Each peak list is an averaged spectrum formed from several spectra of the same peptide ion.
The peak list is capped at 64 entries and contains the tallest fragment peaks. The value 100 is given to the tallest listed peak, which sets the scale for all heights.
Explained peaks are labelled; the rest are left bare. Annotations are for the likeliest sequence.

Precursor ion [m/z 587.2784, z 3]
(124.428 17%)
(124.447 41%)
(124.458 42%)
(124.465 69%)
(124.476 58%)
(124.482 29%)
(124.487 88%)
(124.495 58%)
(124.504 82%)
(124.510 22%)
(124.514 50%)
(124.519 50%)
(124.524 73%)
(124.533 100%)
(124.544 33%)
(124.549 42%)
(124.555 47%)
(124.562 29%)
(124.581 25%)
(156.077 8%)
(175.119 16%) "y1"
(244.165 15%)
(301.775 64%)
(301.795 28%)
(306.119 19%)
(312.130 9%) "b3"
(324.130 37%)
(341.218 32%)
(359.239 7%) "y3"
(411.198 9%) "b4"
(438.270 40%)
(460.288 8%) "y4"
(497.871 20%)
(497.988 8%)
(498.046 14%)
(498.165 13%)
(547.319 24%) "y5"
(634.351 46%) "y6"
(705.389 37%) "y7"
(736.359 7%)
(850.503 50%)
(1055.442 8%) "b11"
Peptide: SSHVNTEGGGEASSTAIR (0.90)
Modifications: none
Theoretical neutral mass: 1758.8133 Da
Cleavages seen: 8 of 17
Organism: Escherichia coli
Residues the ladder does not order: S1-H3, N5-E11, A16-I17

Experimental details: Species: Escherichia coli. Fragmented using HCD.